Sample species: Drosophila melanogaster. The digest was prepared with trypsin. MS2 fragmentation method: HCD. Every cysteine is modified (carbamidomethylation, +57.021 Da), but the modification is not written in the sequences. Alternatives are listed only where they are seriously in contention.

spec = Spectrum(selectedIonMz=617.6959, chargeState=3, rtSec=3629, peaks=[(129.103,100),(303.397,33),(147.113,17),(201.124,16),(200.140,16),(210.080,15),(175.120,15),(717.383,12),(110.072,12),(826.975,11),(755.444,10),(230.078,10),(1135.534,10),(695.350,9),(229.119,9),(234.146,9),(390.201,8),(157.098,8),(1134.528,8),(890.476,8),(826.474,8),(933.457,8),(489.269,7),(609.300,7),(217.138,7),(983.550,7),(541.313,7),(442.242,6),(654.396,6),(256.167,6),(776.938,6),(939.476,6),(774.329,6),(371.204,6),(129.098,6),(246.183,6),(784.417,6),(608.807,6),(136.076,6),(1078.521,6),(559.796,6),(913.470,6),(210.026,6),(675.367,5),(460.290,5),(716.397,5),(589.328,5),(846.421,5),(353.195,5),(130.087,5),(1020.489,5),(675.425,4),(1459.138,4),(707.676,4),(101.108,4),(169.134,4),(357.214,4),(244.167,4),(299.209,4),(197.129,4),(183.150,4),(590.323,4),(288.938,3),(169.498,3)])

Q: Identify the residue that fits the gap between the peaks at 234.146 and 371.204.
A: A gap of 137.058 fits histidine (H), residue mass 137.059.

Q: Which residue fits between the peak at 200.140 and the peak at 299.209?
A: The two peaks differ by 99.069; this matches valine (V), residue mass 99.068.

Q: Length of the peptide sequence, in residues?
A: It has 17 residues.

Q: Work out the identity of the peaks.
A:
  147.113 y1
  234.146 y2
  371.204 y3
  442.242 y4
  541.313 y5
  654.396 y6
  755.444 y7
  776.938 y14²⁺
  826.474 y15²⁺
  200.140 b2
  299.209 b3
  983.550 b9
  129.103 y1-H2O
  130.087 y1-NH3
  353.195 y3-H2O
  357.214 int KDI
  101.108 imm(K)
  110.072 imm(H)
  826.975 y15²⁺ 13C

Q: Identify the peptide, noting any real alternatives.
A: AKVMRPGKDITLVAHSK - 0.99

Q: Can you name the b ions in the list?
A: b2, b3 and b9.

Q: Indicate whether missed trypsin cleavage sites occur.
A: missed=2; after K2 and K8.

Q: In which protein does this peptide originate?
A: Pyruvate dehydrogenase E1 component subunit beta, mitochondrial (Pdhb, Q7K5K3), residues 224 to 240.

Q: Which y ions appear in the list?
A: y1, y2, y3, y4, y5, y6, y7, y14 and y15.